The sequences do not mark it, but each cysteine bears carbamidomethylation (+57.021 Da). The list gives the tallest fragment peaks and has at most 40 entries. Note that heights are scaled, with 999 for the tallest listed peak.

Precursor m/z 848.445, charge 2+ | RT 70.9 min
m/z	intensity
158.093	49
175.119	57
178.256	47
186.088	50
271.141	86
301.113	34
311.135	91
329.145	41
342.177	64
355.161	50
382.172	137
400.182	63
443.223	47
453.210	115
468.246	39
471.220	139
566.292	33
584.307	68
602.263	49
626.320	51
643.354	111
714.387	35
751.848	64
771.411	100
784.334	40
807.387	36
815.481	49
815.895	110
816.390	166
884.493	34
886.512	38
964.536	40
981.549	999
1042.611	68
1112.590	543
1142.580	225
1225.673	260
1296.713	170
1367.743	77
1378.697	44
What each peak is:
175.119 y1
643.354 y6
714.387 y7
771.411 y8
884.493 y9
981.549 y10
1112.590 y11
1225.673 y12
1296.713 y13
1367.743 y14
329.145 b4
400.182 b5
471.220 b6
584.307 b7
158.093 y1-NH3
626.320 y6-NH3
311.135 b4-H2O
382.172 b5-H2O
453.210 b6-H2O
566.292 b7-H2O
443.223 a6
271.141 internal-AGAA
Candidate sequences:
- EAGAAAIMPLGAPIGSNR (very strong)
Chemical formula: C72H122N22O23S
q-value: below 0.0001

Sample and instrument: The analysed material came from Moorella thermoacetica ATCC 39073. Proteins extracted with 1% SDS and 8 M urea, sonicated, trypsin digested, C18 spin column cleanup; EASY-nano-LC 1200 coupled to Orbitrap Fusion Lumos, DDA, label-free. The peptides result from digestion with trypsin. Fragment spectra were generated by HCD and measured on Orbitrap Fusion Lumos.